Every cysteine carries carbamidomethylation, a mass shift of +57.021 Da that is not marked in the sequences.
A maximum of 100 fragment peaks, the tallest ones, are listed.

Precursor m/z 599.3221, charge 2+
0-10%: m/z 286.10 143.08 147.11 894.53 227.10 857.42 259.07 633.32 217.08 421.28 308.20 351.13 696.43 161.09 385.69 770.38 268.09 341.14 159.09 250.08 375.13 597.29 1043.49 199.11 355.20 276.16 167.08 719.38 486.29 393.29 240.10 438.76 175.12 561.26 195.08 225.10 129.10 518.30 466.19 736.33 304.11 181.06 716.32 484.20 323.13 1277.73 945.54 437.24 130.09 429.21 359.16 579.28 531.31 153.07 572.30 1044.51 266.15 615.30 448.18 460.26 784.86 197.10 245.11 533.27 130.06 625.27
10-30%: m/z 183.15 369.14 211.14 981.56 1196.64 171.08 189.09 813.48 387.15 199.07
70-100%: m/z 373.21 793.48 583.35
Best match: ESSTPIPIPEK, probability 0.99
Modifications: none; Molecular formula: C53H88N12O19; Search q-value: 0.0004; Measured neutral mass: 1196.630 Da; Cleavage: one end was not made by the enzyme
Interpreted peaks:
129.10,y1-H2O
130.09,y1-NH3
147.11,y1
183.15,int. PI-CO
189.09,a2
199.07,b2-H2O
199.11,int. TP
211.14,int. PI
217.08,b2
227.10,int. PE
276.16,y2
286.10,b3-H2O
304.11,b3
308.20,int. PIP
355.20,y3-H2O
373.21,y3
387.15,b4-H2O
421.28,int. PIPI
437.24,int. PIPE
438.76,y8-H2O 2+
484.20,b5-H2O
486.29,y4
583.35,y5
597.29,b6-H2O
615.30,b6
696.43,y6
793.48,y7
894.53,y8
981.56,y9

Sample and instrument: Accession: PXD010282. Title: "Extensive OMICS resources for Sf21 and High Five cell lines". Organisms in this study: Spodoptera frugiperda and Trichoplusia ni. The sample: strain: High Five; material: cells; extract: tryptic peptides, high pH reversed-phase prefractionated; method: MaxQuant Andromeda peak list, HCD FTMS. Digestion enzyme: trypsin. Processing: isotope clusters collapsed and converted to charge 1; other peaks left as measured.